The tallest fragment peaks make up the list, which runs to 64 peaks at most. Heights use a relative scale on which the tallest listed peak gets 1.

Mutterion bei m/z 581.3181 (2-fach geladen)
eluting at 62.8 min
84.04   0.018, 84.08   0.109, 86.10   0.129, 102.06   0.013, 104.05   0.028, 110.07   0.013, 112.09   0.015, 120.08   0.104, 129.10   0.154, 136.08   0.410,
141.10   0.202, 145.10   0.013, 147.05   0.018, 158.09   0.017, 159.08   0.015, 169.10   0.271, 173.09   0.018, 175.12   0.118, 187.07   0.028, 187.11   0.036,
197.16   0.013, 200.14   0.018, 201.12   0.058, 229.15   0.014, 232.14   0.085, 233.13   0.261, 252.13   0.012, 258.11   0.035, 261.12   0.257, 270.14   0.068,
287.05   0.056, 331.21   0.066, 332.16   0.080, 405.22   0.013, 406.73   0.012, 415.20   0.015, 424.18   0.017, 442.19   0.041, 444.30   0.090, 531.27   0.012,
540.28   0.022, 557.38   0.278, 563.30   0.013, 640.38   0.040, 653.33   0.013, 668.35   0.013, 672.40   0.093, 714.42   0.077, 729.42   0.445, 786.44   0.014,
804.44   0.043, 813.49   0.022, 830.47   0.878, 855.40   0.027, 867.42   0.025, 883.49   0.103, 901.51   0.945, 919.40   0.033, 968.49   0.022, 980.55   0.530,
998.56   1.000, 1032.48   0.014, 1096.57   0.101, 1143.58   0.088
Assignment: YPATGDLLVGR, probability 99%
Calculated monoisotopic mass: 1160.6190 Da; Precursor mass error: +2.3 ppm; Order not shown by the fragments: none
Marked peaks: imm. L/I 86.10, imm. R-NH3 112.09, imm. Y 136.08, int PA-CO 141.10, int AT-CO 145.10, y1-NH3+ 158.09, int TG 159.08, int PA 169.10, int AT 173.09, y1+ 175.12, y2+ 232.14, a2+ 233.13, int PAT-H2O 252.13, b2+ 261.12, int PAT 270.14, y3+ 331.21, b3+ 332.16, y8-H2O++ 406.73, b4-H2O+ 415.20, int PATGD 442.19, y4+ 444.30, y5+ 557.38, y6+ 672.40, y7+ 729.42, y8+ 830.47, y9+ 901.51, y10-H2O+ 980.55, y10+ 998.56

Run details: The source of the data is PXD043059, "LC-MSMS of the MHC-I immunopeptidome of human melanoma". The sample is from Homo sapiens. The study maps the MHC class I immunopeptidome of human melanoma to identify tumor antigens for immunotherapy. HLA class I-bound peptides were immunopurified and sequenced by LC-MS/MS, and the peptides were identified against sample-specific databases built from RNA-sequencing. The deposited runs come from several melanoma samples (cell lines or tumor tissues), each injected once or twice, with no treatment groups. Experimental condition: extract: MHC class I immunoprecipitated peptides. Protease: none. Acquisition was done on orbitrap.